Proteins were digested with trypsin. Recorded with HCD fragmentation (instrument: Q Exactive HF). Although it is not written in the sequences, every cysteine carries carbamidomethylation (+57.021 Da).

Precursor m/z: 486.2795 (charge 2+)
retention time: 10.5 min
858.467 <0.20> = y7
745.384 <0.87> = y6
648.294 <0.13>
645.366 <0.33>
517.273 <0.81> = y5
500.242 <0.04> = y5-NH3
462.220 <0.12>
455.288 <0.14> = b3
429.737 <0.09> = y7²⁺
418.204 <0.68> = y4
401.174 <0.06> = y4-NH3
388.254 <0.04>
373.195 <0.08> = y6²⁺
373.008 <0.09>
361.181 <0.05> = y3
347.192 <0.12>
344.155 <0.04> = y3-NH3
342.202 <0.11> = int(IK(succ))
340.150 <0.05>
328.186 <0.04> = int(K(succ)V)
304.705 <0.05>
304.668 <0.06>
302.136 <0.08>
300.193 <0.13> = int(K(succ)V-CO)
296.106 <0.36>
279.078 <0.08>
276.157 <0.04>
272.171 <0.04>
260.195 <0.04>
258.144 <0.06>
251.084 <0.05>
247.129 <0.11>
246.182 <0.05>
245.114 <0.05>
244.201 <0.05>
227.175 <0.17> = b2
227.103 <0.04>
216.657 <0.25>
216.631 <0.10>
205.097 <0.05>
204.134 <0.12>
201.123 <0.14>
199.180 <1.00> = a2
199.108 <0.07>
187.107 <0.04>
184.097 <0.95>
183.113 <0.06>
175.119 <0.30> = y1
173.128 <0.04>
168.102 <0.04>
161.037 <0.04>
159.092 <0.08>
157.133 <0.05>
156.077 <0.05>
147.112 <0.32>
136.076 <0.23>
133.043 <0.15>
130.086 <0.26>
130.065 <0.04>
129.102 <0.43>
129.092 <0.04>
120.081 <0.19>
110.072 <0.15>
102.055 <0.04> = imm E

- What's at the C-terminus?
  The residue is arginine (R).

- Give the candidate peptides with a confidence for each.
  IIK(succ)VGGER - 0.99

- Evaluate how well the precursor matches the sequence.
  -0.3 ppm, based on a calculated m/z of 486.2796.

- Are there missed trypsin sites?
  Missed cleavages: none.